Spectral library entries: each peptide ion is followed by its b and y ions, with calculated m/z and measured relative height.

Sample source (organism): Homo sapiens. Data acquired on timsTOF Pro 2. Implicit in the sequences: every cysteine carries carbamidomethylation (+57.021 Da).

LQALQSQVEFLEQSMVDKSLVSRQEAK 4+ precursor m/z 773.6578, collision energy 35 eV
313.1870 79.46 b(3)
426.2711 54.69 b(4)
475.2511 64.97 y(4)
630.8489 100.00 y(11)^2+
631.3522 58.13 y(5)
680.3832 26.50 y(12)^2+
817.4526 58.13 y(7)
853.4487 82.04 y(15)^2+
917.9700 53.84 y(16)^2+
974.5120 38.47 y(17)^2+
997.5313 98.30 b(9)
1048.0463 79.46 y(18)^2+
1112.5675 85.44 y(19)^2+
1144.5997 70.95 b(10)
1269.6471 99.12 y(22)^2+

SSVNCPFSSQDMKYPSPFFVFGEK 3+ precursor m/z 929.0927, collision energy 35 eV
388.1827 33.33 b(4)
437.2289 43.46 y(7)^2+
548.2133 54.00 b(5)
577.7977 48.95 y(10)^2+
579.3137 29.96 y(5)
659.3293 35.86 y(11)^2+
792.3345 20.25 b(7)
816.3451 27.86 b(14)^2+
864.8715 28.69 b(15)^2+
873.4505 35.45 y(7)
908.3875 27.42 b(16)^2+
953.9558 53.17 y(16)^2+
970.5033 18.14 y(8)
997.4719 42.19 y(17)^2+
1071.0061 51.07 y(18)^2+
1094.4572 30.37 b(10)
1119.5325 100.00 y(19)^2+
1154.5880 45.14 y(10)
1199.5477 29.96 y(20)^2+
1256.5692 20.68 y(21)^2+
1317.6514 18.57 y(11)
1340.5245 24.89 b(12)

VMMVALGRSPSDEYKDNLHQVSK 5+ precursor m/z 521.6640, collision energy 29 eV
234.1448 72.80 y(2)
333.2133 100.00 y(3)
362.1566 51.03 b(3)
461.2718 44.21 y(4)
470.7460 78.22 y(8)^2+
521.7805 46.95 b(10)^2+
534.7935 76.86 y(9)^2+
598.3307 58.50 y(5)
616.3251 65.28 y(10)^2+
645.3463 95.90 b(6)
711.4148 80.96 y(6)
738.3599 6.12 y(12)^2+
825.4577 30.62 y(7)
940.4847 53.08 y(8)
980.4796 63.28 y(17)^2+
1068.5796 52.39 y(9)